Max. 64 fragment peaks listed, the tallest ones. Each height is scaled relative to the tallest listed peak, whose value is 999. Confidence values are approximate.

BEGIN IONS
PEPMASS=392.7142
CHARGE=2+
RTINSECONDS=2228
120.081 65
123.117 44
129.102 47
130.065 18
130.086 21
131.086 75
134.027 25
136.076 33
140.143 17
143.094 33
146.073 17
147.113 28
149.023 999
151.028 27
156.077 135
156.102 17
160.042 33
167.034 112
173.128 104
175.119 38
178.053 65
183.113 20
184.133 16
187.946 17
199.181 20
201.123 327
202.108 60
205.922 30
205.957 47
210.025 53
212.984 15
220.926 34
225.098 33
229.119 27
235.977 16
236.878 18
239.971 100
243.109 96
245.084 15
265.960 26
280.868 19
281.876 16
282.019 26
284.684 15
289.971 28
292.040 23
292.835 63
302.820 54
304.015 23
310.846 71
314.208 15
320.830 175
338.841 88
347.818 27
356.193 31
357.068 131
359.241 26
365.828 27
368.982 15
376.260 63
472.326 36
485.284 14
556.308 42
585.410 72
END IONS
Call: unidentified
Measured neutral mass: 783.414 Da

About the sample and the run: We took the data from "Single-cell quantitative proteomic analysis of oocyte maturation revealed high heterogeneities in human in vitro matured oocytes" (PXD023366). Sample source (organism): Homo sapiens. Sample details: material: oocyte (single cell); time: metaphase II; treatment: in vivo maturation. Proteins were cut into peptides with trypsin. The instrument was Q Exactive HF, and the fragmentation method was HCD.